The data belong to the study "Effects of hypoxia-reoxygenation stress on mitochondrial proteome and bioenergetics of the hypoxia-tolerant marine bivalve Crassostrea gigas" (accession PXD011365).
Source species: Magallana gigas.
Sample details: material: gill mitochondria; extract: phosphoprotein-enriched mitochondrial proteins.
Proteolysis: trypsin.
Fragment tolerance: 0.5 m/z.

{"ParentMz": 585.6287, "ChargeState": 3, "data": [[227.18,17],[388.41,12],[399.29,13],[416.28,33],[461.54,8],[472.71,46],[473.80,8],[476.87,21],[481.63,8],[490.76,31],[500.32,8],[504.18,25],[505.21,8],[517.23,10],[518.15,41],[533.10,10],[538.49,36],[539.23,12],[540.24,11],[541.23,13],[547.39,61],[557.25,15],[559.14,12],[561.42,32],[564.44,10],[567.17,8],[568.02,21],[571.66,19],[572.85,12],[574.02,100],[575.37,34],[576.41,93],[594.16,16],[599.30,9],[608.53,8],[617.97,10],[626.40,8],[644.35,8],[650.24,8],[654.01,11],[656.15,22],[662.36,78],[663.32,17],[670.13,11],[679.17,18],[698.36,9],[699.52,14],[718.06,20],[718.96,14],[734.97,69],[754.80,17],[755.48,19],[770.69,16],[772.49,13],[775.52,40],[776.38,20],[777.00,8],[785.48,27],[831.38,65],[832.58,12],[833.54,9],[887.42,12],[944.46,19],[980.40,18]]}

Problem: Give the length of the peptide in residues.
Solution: 16 residues long.

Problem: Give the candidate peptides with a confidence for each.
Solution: VFDKDGNGFISASELR, 0.95

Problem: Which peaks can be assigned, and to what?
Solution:
y6 or b6: 662.36
y10(2+) or b10(2+): 547.39
y7: 775.52
b10-H2O(2+) or y10-H2O(2+): 538.49
y5: 575.37
b9(2+) or y9(2+): 490.76
b9: 980.40
y3-H2O: 399.29
b13(2+): 670.13
b6-H2O or y6-H2O: 644.35
b12(2+): 626.40

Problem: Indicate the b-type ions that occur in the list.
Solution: b9, b12 and b13.

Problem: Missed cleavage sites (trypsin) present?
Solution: 1 altogether: after K4.